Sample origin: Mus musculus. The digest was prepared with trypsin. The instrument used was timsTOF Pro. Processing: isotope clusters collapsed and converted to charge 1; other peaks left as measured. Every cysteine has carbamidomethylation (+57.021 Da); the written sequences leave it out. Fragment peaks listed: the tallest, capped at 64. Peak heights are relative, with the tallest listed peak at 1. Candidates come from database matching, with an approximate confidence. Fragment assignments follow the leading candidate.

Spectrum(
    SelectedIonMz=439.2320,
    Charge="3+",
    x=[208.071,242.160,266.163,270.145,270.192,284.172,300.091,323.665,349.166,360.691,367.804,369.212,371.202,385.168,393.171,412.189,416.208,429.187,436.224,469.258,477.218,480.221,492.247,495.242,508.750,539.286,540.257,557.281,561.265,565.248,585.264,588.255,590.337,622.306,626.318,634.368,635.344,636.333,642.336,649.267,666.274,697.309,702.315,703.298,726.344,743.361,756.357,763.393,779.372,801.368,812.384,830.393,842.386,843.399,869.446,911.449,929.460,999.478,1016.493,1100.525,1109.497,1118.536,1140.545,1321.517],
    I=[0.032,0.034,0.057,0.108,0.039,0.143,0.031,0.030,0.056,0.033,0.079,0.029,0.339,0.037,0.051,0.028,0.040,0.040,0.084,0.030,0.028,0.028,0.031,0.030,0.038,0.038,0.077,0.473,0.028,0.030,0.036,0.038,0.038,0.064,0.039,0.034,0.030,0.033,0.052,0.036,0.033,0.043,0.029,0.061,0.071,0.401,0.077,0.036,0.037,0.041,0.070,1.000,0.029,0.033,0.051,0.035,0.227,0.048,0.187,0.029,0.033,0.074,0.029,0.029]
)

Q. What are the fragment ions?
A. y2-H2O 266.16, y2 284.17, b4-H2O 369.21, y3 371.20, y8++ 508.75, y4-NH3 540.26, y4 557.28, y5 743.36, y6-H2O 812.38, y6 830.39, y7-H2O 911.45, y7 929.46, y8 1016.49

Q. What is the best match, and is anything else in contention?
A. VVTSVSWWSHK
Conf.: 0.99
Lower-ranked matches: n/a

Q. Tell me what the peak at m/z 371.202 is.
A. The ion y3 gives the peak at m/z 371.202; it corresponds to the last 3 residues (SHK), charge 1+.

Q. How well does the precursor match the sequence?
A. Theoretical m/z = 439.2313, thus error = +1.6 ppm.